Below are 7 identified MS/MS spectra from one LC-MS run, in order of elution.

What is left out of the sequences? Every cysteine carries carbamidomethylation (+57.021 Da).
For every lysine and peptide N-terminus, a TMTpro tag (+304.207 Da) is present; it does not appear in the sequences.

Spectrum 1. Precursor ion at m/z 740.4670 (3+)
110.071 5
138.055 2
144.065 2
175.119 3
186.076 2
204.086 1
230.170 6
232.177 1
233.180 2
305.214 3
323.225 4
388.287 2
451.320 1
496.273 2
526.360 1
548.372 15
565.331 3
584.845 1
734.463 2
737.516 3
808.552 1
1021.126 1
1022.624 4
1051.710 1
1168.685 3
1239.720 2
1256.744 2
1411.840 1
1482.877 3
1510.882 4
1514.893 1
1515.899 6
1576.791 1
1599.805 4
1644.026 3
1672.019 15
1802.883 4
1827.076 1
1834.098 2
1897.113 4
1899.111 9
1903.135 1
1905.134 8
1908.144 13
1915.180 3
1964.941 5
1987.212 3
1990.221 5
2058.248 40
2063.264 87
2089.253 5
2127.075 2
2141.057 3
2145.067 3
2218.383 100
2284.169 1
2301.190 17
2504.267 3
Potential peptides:
1. KASSGEAKPK (90%)
Modifications: only the fixed ones
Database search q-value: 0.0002
Source protein: H1.3 linker histone, cluster member (H4f3, M0R7B4)
Marked peaks: y1 451.320 | y2 548.372 | y4 1051.710 | y4^2 526.360 | y8 1411.840 | y9 1482.877 | b1 737.516 | b2 808.552 | b6 1168.685 | b6^2 584.845 | b7 1239.720 | b8 1672.019 | a8 1644.026 | precursor-H2O^3 734.463 | intact tag 305.214

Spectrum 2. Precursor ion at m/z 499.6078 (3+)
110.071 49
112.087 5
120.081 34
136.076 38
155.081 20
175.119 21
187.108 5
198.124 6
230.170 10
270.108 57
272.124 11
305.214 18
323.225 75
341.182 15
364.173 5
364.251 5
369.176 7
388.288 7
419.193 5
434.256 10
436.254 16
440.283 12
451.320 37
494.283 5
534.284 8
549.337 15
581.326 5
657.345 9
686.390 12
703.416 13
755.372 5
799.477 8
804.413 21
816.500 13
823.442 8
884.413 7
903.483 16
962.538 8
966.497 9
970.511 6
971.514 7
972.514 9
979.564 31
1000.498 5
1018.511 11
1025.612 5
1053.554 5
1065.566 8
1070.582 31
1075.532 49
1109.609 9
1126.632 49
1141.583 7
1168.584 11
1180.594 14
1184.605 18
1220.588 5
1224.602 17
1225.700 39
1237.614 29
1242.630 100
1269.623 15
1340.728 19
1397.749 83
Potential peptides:
1. MLYSSCK (85%)
Modifications: only the fixed ones
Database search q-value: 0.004
Marked peaks: y1 451.320 | b1 436.254 | b2 549.337 | y3-NH3^2 341.182 | imm Y 136.076 | intact tag 305.214

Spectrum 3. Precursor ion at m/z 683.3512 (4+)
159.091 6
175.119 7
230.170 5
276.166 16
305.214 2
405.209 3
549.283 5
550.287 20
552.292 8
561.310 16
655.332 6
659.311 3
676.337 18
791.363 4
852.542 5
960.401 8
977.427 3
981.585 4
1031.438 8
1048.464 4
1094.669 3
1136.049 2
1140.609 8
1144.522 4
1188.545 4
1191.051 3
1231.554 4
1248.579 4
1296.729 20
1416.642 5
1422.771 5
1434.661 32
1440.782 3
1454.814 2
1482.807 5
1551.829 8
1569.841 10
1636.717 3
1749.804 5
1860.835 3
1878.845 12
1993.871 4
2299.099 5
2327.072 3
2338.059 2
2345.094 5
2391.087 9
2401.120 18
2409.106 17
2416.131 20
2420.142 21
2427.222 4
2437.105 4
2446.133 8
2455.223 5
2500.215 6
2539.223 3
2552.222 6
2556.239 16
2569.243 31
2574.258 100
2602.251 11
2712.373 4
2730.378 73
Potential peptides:
1. KDELSDWSLAGEDDRETR (99%)
Modifications: only the fixed ones
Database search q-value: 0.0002
Source protein: RNA-binding protein FXR1 (Fxr1, Q5XI81)
Marked peaks: y1 175.119 | y2 276.166 | y3 405.209 | y4 561.310 | y5 676.337 | y6 791.363 | y8 977.427 | y9 1048.464 | y11 1248.579 | y12 1434.661 | y14 1636.717 | y15 1749.804 | y16 1878.845 | y17 1993.871 | b2 852.542 | b3 981.585 | b4 1094.669 | b6 1296.729 | b7 1482.807 | b8 1569.841 | b16 2455.223 | y5-NH3 659.311 | y8-NH3 960.401 | y9-NH3 1031.438 | y10-NH3 1144.522 | y11-NH3 1231.554 | y12-H2O 1416.642 | y16-H2O 1860.835 | b8-H2O 1551.829 | b17-NH3 2539.223 | a7 1454.814 | a16 2427.222 | precursor 2730.378 | imm W 159.091 | intact tag 305.214

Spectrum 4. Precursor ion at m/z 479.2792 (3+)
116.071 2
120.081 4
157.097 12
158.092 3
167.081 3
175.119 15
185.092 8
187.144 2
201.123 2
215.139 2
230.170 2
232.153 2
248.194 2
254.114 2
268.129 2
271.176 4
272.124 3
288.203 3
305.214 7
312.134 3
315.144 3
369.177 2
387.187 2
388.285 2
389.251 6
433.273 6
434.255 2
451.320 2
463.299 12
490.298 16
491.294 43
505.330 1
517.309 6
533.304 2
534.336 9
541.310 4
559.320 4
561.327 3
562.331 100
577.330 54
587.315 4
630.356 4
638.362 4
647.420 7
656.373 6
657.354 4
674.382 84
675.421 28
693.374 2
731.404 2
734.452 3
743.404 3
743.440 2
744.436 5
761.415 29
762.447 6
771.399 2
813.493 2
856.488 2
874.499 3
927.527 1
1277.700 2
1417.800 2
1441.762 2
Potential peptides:
1. WALSPSTTLR (99%)
Modifications: only the fixed ones
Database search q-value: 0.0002
Source protein: Protein-arginine deiminase type-2 (Padi2, P20717)
Marked peaks: y1 175.119 | y2 288.203 | y3 389.251 | y4 490.298 | y5 577.330 | y6 674.382 | y7 761.415 | y8 874.499 | b1 491.294 | b2 562.331 | b3 675.421 | b4 762.447 | y1-NH3 158.092 | y2-NH3 271.176 | y5-H2O 559.320 | y6-H2O 656.373 | y6-NH3 657.354 | y7-H2O 743.404 | y8-H2O 856.488 | y9-H2O 927.527 | b4-H2O 744.436 | a1 463.299 | a2 534.336 | a3 647.420 | a4 734.452 | SP-CO internal 157.097 | SP-H2O internal 167.081 | SP internal 185.092 | TL-CO internal 187.144 | LS internal 201.123 | TL internal 215.139 | SPS-H2O internal 254.114 | SPS internal 272.124 | PSTT internal 387.187 | intact tag 305.214

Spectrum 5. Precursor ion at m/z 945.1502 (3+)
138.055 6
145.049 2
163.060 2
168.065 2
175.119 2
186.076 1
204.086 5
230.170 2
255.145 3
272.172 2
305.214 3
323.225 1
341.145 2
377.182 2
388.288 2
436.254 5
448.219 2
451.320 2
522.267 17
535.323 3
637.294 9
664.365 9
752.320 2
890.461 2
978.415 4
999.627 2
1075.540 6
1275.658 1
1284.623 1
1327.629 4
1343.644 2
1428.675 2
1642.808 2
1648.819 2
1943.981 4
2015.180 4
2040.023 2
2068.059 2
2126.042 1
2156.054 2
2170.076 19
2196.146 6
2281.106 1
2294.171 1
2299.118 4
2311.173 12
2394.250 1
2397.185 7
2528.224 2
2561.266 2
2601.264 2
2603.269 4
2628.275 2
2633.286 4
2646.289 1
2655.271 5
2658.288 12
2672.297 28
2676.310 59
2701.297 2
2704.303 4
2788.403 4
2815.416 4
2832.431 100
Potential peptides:
1. MVEPENAVTITPLRPEDDYSPR (99%)
Modifications: only the fixed ones
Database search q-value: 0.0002
Marked peaks: y1 175.119 | y2 272.172 | y4 522.267 | y5 637.294 | y6 752.320 | y8 978.415 | y17 1943.981 | y19 2170.076 | y20 2299.118 | b1 436.254 | b2 535.323 | b3 664.365 | b5 890.461 | b7 1075.540 | b9 1275.658 | y2-NH3 255.145 | y11-NH3 1327.629 | y12-NH3 1428.675 | y14-NH3 1642.808 | y20-H2O 2281.106 | b18-H2O 2294.171 | PEN internal 341.145 | intact tag 305.214

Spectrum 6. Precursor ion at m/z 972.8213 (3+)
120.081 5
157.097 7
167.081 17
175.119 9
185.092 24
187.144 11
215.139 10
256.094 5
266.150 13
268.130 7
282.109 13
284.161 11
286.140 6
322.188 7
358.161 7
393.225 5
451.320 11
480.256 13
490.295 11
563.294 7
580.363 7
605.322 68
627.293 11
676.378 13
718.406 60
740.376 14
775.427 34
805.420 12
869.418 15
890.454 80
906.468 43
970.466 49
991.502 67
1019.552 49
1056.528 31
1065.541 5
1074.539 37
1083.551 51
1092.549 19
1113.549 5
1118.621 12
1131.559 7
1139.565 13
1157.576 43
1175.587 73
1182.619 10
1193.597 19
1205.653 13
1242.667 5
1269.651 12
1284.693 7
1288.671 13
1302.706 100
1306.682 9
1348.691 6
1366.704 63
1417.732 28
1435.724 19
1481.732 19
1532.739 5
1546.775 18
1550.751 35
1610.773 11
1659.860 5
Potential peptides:
1. GQDLGDTTTLEDPSVITEIM[Oxidation]SAFR (99%)
Modifications: oxidation on M20
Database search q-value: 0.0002
Source protein: Acetyl-coenzyme A synthetase (Acss1, D3ZZN3)
Marked peaks: y1 175.119 | y2 322.188 | y3 393.225 | y4 480.256 | y5 627.293 | y6 740.376 | y7 869.418 | y8 970.466 | y9 1083.551 | y10 1182.619 | y11 1269.651 | y12 1366.704 | y13 1481.732 | y14 1610.773 | b2 490.295 | b3 605.322 | b4 718.406 | b5 775.427 | b6 890.454 | b7 991.502 | b8 1092.549 | b9 1193.597 | b10 1306.682 | b11 1435.724 | b12 1550.751 | y5-CH4SO 563.294 | y6-CH4SO 676.378 | y7-CH4SO 805.420 | y8-CH4SO 906.468 | y9-CH4SO 1019.552 | y9-H2O 1065.541 | y10-CH4SO 1118.621 | y11-CH4SO 1205.653 | y12-CH4SO 1302.706 | y12-H2O 1348.691 | y13-CH4SO 1417.732 | y14-CH4SO 1546.775 | y15-CH4SO 1659.860 | b8-H2O 1074.539 | b9-H2O 1175.587 | b10-H2O 1288.671 | b12-H2O 1532.739 | PS-CO internal 157.097 | PS-H2O internal 167.081 | PS internal 185.092 | TL-CO internal 187.144 | TL internal 215.139 | PSV-H2O internal 266.150 | PSV internal 284.161 | DLG internal 286.140 | LED internal 358.161 | imm F 120.081

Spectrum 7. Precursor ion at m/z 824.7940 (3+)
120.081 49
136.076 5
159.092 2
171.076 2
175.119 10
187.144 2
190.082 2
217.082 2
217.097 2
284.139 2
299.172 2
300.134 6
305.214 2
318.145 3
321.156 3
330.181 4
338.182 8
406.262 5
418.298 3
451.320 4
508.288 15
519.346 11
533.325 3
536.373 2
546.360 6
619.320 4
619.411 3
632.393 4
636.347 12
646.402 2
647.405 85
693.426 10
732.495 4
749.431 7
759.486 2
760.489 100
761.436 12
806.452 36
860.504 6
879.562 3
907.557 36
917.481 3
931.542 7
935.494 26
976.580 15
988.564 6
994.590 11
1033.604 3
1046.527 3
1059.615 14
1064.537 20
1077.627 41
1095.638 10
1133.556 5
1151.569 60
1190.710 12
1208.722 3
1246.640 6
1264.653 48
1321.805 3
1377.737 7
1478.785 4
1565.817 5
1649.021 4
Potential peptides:
1. TLQIFSTILSEEGIQGLYR (99%)
Modifications: only the fixed ones
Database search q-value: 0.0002
Marked peaks: y1 175.119 | y2 338.182 | y4 508.288 | y5 636.347 | y6 749.431 | y7 806.452 | y8 935.494 | y9 1064.537 | y10 1151.569 | y11 1264.653 | y12 1377.737 | y13 1478.785 | y14 1565.817 | b1 406.262 | b2 519.346 | b3 647.405 | b4 760.489 | b5 907.557 | b6 994.590 | b7 1095.638 | b8 1208.722 | b9 1321.805 | y2-NH3 321.156 | y5-NH3 619.320 | y8-H2O 917.481 | y9-H2O 1046.527 | y10-H2O 1133.556 | y11-H2O 1246.640 | b6-H2O 976.580 | b7-H2O 1077.627 | b8-H2O 1190.710 | a3 619.411 | a4 732.495 | a5 879.562 | SE internal 217.082 | GIQ internal 299.172 | imm F 120.081 | imm Y 136.076 | intact tag 305.214

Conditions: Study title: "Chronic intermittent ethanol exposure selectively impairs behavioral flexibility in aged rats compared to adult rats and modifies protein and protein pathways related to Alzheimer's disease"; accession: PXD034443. The biological source of the sample is Rattus norvegicus. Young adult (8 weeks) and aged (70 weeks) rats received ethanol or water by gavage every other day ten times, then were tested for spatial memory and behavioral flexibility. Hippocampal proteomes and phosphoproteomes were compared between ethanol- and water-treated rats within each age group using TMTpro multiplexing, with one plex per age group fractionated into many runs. The sample: material: hippocampus; time: young adult (8 weeks old at start); tmt mix: ethanol gavage and water gavage rats; fraction: 17. Protein cleavage by trypsin. Instrument: Q Exactive HF.